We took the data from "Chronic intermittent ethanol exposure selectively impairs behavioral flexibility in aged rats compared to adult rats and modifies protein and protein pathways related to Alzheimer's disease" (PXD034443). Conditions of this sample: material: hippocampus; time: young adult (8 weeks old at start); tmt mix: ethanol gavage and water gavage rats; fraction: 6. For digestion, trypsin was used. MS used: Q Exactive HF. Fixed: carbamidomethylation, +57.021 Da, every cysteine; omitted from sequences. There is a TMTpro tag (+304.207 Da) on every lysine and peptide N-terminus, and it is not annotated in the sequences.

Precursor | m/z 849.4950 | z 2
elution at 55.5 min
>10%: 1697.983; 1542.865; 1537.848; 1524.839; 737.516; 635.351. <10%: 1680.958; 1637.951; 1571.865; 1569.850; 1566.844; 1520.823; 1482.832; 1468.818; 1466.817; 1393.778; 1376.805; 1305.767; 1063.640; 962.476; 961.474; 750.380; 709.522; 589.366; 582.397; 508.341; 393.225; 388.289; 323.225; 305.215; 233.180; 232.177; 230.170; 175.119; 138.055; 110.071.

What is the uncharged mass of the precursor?
1696.975 Da, where the mass equals 2 times (m/z − 1.00728).

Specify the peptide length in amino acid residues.
9 residues.

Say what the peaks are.
* 175.12 = y1+ +R
* 393.23 = y3+ +AF
* 635.35 = y5+ +LE
* 750.38 = y6+ +D
* 961.47 = y8+ +PN
* 737.52 = b1+ +K
* 1063.64 = b4+ +PND
* 1305.77 = b6+ +LE
* 1376.81 = b7+ +A
* 709.52 = a1+
* 1697.98 = precursor+
* 305.22 = tag ion

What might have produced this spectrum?
KPNDLEAFR, very strong

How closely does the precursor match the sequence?
-0.2 ppm, based on a calculated m/z of 849.4952.

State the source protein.
Leucine-rich repeat LGI family, member 3 (Lgi3, D3ZN61), residues 328 to 336.

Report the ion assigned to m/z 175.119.
m/z 175.119: y1+, the last residue (R), charge 1+.

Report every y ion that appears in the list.
y1, y3, y5, y6 and y8.